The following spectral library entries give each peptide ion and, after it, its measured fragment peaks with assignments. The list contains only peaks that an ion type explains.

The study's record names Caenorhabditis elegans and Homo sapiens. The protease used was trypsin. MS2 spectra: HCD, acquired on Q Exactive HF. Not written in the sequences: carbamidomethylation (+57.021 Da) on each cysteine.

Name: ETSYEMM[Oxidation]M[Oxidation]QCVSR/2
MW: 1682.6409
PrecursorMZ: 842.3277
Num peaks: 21
136.075 100 imm Y
175.119 48 y1
203.102 10 a2
213.086 14 b2-H2O
231.099 13 b2
262.151 63 y2
300.118 27 b3-H2O
361.219 26 y3
380.147 13 internal SYE
463.183 8 b4-H2O
521.248 43 y4
592.228 10 b5-H2O
632.288 9 y5-NH3
649.307 23 y5
732.350 17 y6-CH4SO
796.353 18 y6
879.379 33 y7-CH4SO
943.387 20 y7
1074.423 26 y8
1139.467 28 y9-CH4SO
1203.468 20 y9
How sure: good, 90%
Runners-up: ETSYEM[Oxidation]MM[Oxidation]QCVSR [speculative, 5%]

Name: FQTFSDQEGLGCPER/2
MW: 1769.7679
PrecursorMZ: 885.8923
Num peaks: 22
133.042 13 imm C(cam)
175.118 43 y1
212.103 16 internal QT-H2O
221.128 27 internal TF-CO
230.112 20 internal QT
249.122 13 internal TF
259.107 30 b2-NH3
276.134 100 b2
359.171 33 b3-H2O
377.181 24 b3
384.186 27 y3-NH3
401.214 54 y3
561.242 17 y4
618.264 53 y5
788.367 78 y7
917.410 33 y8
1028.450 23 y9-NH3
1045.481 49 y9
1160.501 23 y10
1247.527 55 y11
1394.598 32 y12
1495.654 66 y13
How sure: firm, 99%

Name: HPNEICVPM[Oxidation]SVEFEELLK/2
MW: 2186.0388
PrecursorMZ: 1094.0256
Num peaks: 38
212.103 7 internal PN
235.118 100 b2
244.092 5 internal NE
245.094 5 internal PM[Oxidation]
259.090 5 internal EE
260.197 17 y2
277.118 11 internal EF
331.151 42 b3-H2O
341.144 21 internal PNE
373.281 10 y3
388.148 5 internal EFE-H2O
406.158 13 internal EFE
454.230 12 internal PNEI
460.193 5 b4-H2O
502.323 11 y4
517.204 6 internal NEIC
573.270 6 b5-H2O
591.289 8 b5
614.257 5 internal PNEIC
631.364 4 y5
705.311 5 b12^2
713.326 9 internal PNEICV
751.316 7 b6
778.434 11 y6
822.391 8 a7
832.375 25 b7-H2O
850.386 39 b7
907.481 9 y7
1062.023 9 parent-CH4SO^2
1085.022 18 parent-H2O^2
1085.517 31 parent-NH3^2
1262.563 6 b11-H2O
1273.659 30 y11-CH4SO
1280.582 4 b11
1337.659 21 y11
1409.625 5 b12
1596.758 5 y13
1952.926 5 y16
How sure: firm, 99%

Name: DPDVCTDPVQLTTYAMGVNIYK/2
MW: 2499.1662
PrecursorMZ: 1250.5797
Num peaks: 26
185.091 9 a2
213.086 28 b2
228.132 8 internal VQ
310.105 11 b3-H2O
310.174 17 y2
312.153 9 internal PDV
325.186 13 internal PVQ
328.113 100 b3
399.185 26 a4
427.181 28 b4
537.304 13 y4
587.206 10 b5
688.255 12 b6
693.391 20 y6
785.276 11 b7-H2O
803.287 11 b7
824.432 13 y7
895.463 25 y8
948.479 6 y17-H2O^2
1058.523 9 y9
1159.572 16 y10
1260.617 22 y11
1373.709 14 y12
1501.756 13 y13
1697.873 35 y15
2074.015 14 y18
How sure: good, 90%

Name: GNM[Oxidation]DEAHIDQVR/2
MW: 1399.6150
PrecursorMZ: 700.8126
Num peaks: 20
101.071 15 imm Q
102.055 16 imm E
110.071 85 imm H
155.045 13 b2-NH3
158.092 35 y1-NH3
172.071 46 b2
175.119 100 y1
201.087 13 internal EA
255.107 11 b3-CH4SO
263.069 18 internal M[Oxidation]D
274.188 14 y2
402.246 69 y3
517.271 76 y4
630.356 78 y5
668.813 37 parent-CH4SO^2
707.276 15 b7-CH4SO
767.416 94 y6
838.461 61 y7
967.491 27 y8
1082.528 39 y9
How sure: firm, 99%